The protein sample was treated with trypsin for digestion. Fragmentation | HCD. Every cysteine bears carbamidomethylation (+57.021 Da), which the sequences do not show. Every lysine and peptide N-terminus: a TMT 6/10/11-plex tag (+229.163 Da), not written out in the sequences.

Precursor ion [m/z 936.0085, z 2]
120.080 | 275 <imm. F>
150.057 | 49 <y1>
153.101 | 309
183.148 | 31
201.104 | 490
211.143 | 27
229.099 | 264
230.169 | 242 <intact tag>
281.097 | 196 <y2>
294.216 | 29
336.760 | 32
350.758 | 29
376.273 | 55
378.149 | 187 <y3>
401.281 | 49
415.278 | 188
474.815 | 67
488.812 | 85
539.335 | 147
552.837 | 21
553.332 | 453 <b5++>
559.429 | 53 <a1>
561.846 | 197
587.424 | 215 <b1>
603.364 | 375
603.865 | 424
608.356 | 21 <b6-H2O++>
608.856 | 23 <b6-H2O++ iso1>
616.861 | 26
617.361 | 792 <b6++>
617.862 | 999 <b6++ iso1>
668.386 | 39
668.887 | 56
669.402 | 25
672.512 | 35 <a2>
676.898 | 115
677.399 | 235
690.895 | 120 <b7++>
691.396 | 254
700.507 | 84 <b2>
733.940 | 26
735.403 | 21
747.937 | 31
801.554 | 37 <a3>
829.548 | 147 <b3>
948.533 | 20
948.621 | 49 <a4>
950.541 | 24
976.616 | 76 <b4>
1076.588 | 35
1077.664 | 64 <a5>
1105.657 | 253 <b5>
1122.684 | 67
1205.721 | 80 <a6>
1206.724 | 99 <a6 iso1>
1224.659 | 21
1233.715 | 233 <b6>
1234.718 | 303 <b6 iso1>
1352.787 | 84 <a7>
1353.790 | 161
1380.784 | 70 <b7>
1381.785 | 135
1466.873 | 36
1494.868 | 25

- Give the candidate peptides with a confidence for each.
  {"KIEFEQFLPMM": 0.99}

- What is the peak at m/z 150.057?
  The m/z 150.057 peak is y1, meaning the last residue (M), charge 1+.